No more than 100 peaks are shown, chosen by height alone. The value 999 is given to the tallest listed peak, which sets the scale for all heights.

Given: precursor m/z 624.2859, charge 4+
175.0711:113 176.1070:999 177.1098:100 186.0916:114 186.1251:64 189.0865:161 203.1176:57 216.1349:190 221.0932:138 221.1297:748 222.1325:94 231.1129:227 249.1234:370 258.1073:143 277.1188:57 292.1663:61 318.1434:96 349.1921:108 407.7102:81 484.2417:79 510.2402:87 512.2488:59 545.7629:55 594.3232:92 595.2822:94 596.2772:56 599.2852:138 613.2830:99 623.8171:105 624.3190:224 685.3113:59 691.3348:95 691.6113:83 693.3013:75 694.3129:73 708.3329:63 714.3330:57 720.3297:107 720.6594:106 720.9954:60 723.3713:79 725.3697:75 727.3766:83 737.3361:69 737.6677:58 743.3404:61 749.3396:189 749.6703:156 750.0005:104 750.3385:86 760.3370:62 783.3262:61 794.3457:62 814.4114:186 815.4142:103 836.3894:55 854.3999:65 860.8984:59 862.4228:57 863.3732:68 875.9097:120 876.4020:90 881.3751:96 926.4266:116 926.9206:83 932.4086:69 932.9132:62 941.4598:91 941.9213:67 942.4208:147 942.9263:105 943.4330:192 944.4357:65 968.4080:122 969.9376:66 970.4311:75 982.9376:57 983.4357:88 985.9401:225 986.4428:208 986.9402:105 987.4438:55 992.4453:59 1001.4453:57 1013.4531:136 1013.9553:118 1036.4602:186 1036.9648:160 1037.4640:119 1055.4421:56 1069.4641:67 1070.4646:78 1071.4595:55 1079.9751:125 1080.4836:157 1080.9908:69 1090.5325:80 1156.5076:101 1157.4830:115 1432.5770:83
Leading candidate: FTSSTSYNRGDSTFESKSYKMA
Posterior probability: 0.99
Close rivals: none in contention
Theoretical neutral mass: 2493.1118 Da
Matched intensity: 49%
Backbone bonds with an ion: 14 of 21
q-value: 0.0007
Source protein: Fibrinogen alpha chain (FGA, P02671)
Protein's organism: Homo sapiens
Residues whose order the peaks leave open: F1-T2, N8-S12, F14-E15, M21-A22
Peak labels:
221.0932: y2
221.1297: a2
222.1325: a2 M+1
231.1129: b2-H2O
249.1234: b2
318.1434: b3-H2O
349.1921: y3
407.7102: y7++
510.2402: int(SYKM)
512.2488: y4
545.7629: y9++
596.2772: y10++
599.2852: y5
720.3297: y19+++
720.6594: y19+++ M+1
720.9954: y19+++ M+2
727.3766: y6
749.3396: y20+++
749.6703: y20+++ M+1
750.0005: y20+++ M+2
750.3385: y20+++ M+3
814.4114: y7
815.4142: y7 M+1
860.8984: y15++
926.4266: y8-NH3
942.4208: y16++
942.9263: y16++ M+1
943.4330: y16++ M+2
982.9376: b18-H2O++
983.4357: b18-NH3++
985.9401: y17++
986.4428: y17++ M+1
986.9402: y17++ M+2
987.4438: y17++ M+3
1036.4602: y18++
1036.9648: y18++ M+1
1037.4640: y18++ M+2
1079.9751: y19++
1080.4836: y19++ M+1
1080.9908: y19++ M+2
1090.5325: y9

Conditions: This sample is of Homo sapiens origin. Recorded for this sample: material: blood serum; clinical group: healthy; extract: endogenous peptides (below 10 kDa ultrafiltrate, C18 desalted). Measurement was carried out with no protease digestion. MS used: Q Exactive HF.